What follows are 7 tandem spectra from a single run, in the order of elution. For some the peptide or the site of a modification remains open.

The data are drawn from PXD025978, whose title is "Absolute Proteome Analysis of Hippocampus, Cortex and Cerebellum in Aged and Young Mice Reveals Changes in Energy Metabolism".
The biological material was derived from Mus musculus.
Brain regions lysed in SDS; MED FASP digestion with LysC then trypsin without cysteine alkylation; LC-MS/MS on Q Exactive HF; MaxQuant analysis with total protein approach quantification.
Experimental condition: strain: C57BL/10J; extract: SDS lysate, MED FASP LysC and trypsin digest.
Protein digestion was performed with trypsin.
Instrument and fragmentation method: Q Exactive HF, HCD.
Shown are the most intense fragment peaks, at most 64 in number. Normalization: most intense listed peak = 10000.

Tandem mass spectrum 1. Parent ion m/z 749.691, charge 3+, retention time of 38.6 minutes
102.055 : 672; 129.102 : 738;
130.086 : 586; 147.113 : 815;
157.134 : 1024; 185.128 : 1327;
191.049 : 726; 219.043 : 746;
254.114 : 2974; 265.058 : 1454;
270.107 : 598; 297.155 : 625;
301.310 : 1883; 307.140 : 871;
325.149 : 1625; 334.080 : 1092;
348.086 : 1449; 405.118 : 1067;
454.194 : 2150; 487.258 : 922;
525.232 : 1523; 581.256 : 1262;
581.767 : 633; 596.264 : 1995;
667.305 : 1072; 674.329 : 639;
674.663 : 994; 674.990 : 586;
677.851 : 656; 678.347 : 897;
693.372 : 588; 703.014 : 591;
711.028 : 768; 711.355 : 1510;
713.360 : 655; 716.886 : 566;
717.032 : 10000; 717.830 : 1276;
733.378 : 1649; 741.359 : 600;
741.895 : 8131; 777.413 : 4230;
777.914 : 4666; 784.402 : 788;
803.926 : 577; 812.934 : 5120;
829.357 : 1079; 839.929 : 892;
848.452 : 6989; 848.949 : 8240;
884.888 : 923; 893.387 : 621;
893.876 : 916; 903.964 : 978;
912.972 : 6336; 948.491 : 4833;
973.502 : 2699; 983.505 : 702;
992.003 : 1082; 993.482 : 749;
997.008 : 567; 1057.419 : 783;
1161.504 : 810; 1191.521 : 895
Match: S(ph)PSAEAAAPPPGPRTRDNFTK - probable
Modifications: phosphorylation on S1 | Share of listed intensity explained: 71% | Stretches of unproven order: S1-P2, P10-T20
Marked peaks: immonium E = 102.055, y1-H2O = 129.102, y1-NH3 = 130.086, y1 = 147.113, b3-H3PO4 = 254.114, b2 = 265.058, b4-H3PO4 = 325.149, b3-H2O = 334.080, b4-H2O = 405.118, b5-H3PO4 = 454.194, b6-H3PO4 = 525.232, b7-H3PO4 = 596.264, b8-H3PO4 = 667.305, y12++ = 693.372, prec-H3PO4+++ = 717.032, y13-NH3++ = 733.378, y13++ = 741.895, y14++ = 777.413, y14++ isotope = 777.914, y15-H2O++ = 803.926, y15++ = 812.934, y16-NH3++ = 839.929, y16++ = 848.452, y16++ isotope = 848.949, y17-H2O++ = 903.964, y17++ = 912.972, y18++ = 948.491, y19++ = 992.003

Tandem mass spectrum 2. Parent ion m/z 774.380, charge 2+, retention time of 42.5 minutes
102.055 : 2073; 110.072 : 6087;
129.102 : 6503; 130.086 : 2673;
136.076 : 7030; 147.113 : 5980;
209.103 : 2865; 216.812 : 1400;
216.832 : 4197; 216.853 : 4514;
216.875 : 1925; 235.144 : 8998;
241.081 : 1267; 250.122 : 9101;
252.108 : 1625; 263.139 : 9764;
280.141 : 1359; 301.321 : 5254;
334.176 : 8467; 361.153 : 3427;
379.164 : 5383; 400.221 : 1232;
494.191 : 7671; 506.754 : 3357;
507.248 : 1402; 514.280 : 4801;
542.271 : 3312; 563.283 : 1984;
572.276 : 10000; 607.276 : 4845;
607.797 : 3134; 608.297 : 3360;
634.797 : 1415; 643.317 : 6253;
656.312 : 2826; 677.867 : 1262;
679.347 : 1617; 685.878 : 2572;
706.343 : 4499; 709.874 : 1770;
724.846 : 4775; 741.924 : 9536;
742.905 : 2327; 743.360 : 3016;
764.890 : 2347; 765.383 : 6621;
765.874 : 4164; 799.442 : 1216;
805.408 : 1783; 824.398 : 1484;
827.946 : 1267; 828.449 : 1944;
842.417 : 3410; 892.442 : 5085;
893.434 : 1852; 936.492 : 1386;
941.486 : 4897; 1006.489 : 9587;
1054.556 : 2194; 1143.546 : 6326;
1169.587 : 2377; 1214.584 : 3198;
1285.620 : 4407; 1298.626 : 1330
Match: VYAAHNSVVIDECK - confident
Modifications: none | Share of listed intensity explained: 77% | Stretches of unproven order: none
Marked peaks: immonium E = 102.055, immonium H = 110.072, y1-H2O = 129.102, y1-NH3 = 130.086, immonium Y = 136.076, y1 = 147.113, internal-AH = 209.103, a2 = 235.144, y2 = 250.122, internal-HN = 252.108, b2 = 263.139, internal-AAH = 280.141, b3 = 334.176, y3-H2O = 361.153, y3 = 379.164, internal-NSVV = 400.221, y4 = 494.191, a5 = 514.280, b5 = 542.271, y10++ = 572.276, y5 = 607.276, y11++ = 607.797, y11++ isotope = 608.297, y12-NH3++ = 634.797, y12++ = 643.317, b6 = 656.312, y6 = 706.343, y13++ = 724.846, prec-H2O++ = 765.383, prec-NH3++ = 765.874, y7 = 805.408, b8-H2O = 824.398, b8 = 842.417, y8 = 892.442, b9 = 941.486, y9 = 1006.489, b10 = 1054.556, y10 = 1143.546, b11 = 1169.587, y11 = 1214.584, y12 = 1285.620, b12 = 1298.626

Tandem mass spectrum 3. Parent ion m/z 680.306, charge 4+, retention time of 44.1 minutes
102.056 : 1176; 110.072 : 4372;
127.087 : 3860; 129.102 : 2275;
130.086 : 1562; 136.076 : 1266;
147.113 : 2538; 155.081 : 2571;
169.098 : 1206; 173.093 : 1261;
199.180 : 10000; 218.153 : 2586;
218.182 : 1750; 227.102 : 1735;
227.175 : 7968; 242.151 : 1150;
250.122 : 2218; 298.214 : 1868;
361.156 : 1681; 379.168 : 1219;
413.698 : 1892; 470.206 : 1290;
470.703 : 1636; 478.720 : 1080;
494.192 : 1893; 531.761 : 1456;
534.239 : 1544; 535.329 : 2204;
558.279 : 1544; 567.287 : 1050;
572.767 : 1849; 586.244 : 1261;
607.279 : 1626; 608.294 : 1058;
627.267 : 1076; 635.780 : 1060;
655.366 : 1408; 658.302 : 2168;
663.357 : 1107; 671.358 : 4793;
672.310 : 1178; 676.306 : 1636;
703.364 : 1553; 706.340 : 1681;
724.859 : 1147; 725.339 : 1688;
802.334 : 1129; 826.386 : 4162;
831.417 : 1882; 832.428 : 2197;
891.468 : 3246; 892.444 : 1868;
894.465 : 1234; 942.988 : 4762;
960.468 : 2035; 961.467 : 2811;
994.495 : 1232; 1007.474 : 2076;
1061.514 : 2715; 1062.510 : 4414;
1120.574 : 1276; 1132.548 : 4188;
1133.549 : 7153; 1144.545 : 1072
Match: NHRESNSNQCVYAAHN(deam)SVVIDECK - confident
Modifications: deamidation on N16 | Share of listed intensity explained: 28% | Stretches of unproven order: N1-N8, C10-V11, Y12-A13, S17-V18
Marked peaks: immonium E = 102.056, immonium H = 110.072, y1-H2O = 129.102, y1-NH3 = 130.086, immonium Y = 136.076, y1 = 147.113, y2 = 250.122, y3-H2O = 361.156, y3 = 379.168, b8++ = 470.206, y4 = 494.192, b9++ = 534.239, y10++ = 572.767, y5 = 607.279, y11++ = 608.294, y6 = 706.340, y13++ = 725.339, y15++ = 826.386, y8 = 892.444, y9 = 1007.474, y10 = 1144.545

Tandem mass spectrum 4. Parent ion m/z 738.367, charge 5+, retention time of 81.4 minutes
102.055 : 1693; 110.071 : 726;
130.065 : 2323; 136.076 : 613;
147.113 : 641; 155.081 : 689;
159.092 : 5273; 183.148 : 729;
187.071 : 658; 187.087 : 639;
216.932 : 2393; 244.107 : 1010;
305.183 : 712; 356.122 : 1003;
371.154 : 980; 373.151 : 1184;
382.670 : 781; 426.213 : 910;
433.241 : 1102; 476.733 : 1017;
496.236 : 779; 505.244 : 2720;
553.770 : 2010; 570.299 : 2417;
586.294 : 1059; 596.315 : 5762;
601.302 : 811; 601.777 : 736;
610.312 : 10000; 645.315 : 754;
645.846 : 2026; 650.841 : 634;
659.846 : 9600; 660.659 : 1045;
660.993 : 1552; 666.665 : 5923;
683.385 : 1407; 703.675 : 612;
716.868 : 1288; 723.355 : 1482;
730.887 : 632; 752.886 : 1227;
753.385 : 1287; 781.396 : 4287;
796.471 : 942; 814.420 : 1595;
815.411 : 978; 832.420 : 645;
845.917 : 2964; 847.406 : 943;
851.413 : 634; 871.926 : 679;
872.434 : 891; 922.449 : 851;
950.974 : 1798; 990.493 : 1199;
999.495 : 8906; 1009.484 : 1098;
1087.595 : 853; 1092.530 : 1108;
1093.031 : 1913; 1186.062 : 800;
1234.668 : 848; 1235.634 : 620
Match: SGARVDHQTGPIVWGEPGTN(deam)GQHAFYQLIHQGTK - confident
Modifications: deamidation on N20 | Share of listed intensity explained: 77% | Stretches of unproven order: S1-D6, G21-A24, Y26-Q27, G32-T33
Marked peaks: immonium E = 102.055, immonium H = 110.071, immonium Y = 136.076, y1 = 147.113, internal-GP = 155.081, immonium W = 159.092, internal-GE = 187.071, internal-WG = 244.107, y3 = 305.183, internal-PGTN(deam) = 371.154, internal-WGE = 373.151, b8++ = 426.213, y4 = 433.241, b9++ = 476.733, b10-H2O++ = 496.236, b10++ = 505.244, b11++ = 553.770, y5 = 570.299, b6 = 586.294, b12-H2O++ = 601.302, b12++ = 610.312, b13-H2O++ = 650.841, b13++ = 659.846, y18+++ = 666.665, y6 = 683.385, b7 = 723.355, b14++ = 752.886, b14++ isotope = 753.385, b15++ = 781.396, y7 = 796.471, y14++ = 814.420, b16++ = 845.917, b8 = 851.413, y15++ = 871.926, y15++ isotope = 872.434, y16++ = 922.449, y17++ = 950.974, y18-H2O++ = 990.493, y18++ = 999.495, b10 = 1009.484, y9 = 1087.595, y20++ = 1092.530, y20++ isotope = 1093.031, y10 = 1234.668

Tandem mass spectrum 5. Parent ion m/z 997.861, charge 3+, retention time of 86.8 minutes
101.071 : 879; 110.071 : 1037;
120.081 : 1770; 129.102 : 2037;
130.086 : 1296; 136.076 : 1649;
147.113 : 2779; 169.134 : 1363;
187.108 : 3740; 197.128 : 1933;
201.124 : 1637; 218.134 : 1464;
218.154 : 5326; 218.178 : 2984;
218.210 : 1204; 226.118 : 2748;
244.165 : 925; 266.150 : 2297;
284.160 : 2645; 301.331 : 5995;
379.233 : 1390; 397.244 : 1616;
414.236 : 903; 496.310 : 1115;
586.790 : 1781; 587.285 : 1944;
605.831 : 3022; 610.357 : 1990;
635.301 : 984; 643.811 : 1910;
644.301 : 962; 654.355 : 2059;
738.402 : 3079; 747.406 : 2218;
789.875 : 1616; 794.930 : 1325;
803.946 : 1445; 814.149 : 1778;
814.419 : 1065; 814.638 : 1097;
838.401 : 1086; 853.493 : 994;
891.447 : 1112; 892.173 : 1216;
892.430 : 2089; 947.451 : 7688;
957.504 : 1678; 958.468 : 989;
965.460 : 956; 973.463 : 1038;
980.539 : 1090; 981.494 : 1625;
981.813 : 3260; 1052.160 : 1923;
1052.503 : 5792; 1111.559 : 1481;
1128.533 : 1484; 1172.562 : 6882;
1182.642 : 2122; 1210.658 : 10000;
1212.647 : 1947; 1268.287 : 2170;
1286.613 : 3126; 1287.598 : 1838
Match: PLNVFRTEPGVPVSLVNPQPSSGHFSTK - probable
Modifications: none | Share of listed intensity explained: 48% | Stretches of unproven order: P1-E8, P9-V11, V13-S14, P18-Q19, P20-T27
Marked peaks: immonium Q = 101.071, immonium H = 110.071, immonium F = 120.081, y1-H2O = 129.102, y1-NH3 = 130.086, y1 = 147.113, internal-PVS-H2O = 266.150, internal-PVS = 284.160, internal-PVSL = 397.244, internal-SLVN = 414.236, internal-PVSLV = 496.310, y11++ = 586.790, b11++ = 605.831, internal-PVSLVN = 610.357, y12-NH3++ = 635.301, y12++ = 643.811, b12++ = 654.355, b14-H2O++ = 738.402, b14++ = 747.406, b15++ = 803.946, b16++ = 853.493, y17++ = 891.447, y9 = 947.451, b8 = 957.504, y11 = 1172.562, b11 = 1210.658, y12 = 1286.613

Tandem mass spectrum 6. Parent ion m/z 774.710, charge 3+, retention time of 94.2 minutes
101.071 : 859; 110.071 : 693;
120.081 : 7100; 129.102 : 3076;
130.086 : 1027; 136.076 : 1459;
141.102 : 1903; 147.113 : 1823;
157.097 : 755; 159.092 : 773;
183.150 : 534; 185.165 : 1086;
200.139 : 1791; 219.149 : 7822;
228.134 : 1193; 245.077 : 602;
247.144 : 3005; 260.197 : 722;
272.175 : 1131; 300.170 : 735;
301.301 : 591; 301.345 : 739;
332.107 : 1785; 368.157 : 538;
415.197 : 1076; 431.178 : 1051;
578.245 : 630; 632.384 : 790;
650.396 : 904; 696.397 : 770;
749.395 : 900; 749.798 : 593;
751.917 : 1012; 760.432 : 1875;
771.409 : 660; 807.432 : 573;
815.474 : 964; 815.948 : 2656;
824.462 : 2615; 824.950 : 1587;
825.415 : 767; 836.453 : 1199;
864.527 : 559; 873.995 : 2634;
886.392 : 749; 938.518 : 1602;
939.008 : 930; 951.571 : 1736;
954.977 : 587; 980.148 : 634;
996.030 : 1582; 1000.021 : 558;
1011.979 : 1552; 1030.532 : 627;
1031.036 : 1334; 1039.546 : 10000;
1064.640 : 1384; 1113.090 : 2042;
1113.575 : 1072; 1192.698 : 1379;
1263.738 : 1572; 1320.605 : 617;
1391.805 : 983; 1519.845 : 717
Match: LWDMQAENIYNRLGEDLNK - possible
Marked peaks: immonium Q = 101.071, y1-H2O = 129.102, y1-NH3 = 130.086, immonium Y = 136.076, y1 = 147.113, immonium W = 159.092, a2 = 272.175, b2 = 300.170, b3 = 415.197, y17++ = 1011.979

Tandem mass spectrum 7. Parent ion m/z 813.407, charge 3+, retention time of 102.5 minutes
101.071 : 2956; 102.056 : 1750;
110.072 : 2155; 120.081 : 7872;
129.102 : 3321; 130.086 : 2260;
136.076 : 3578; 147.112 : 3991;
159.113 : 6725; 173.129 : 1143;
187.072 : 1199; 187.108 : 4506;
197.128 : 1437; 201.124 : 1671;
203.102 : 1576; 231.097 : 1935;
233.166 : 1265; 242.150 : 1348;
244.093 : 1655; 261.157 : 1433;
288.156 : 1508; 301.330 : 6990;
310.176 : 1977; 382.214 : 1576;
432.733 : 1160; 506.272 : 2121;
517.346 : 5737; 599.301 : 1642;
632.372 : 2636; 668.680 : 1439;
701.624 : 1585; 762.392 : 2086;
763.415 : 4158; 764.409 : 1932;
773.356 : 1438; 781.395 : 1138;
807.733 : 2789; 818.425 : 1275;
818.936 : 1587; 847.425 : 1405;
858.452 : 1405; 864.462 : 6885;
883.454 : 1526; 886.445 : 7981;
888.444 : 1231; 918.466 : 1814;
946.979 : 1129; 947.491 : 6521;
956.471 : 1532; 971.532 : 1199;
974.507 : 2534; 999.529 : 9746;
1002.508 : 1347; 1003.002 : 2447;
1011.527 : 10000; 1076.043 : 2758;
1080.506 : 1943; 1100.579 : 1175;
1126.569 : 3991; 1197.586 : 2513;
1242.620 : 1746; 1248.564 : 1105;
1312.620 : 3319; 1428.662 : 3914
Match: SVTEQGAELSNEERN(deam)LLSVAYK - possible; SVTEQGAELSN(deam)EERNLLSVAYK - unlikely
The doubt is over which residue is modified.
Marked peaks, assuming the first: immonium Q = 101.071, immonium E = 102.056, y1-H2O = 129.102, y1-NH3 = 130.086, immonium Y = 136.076, y1 = 147.112, a2 = 159.113, b2 = 187.108, b3 = 288.156, y2 = 310.176, y13++ = 762.392, prec-NH3+++ = 807.733, y14++ = 818.936, y15++ = 883.454, y17++ = 947.491, y18-H2O++ = 1002.508, y18-NH3++ = 1003.002, y18++ = 1011.527, y19++ = 1076.043, y20++ = 1126.569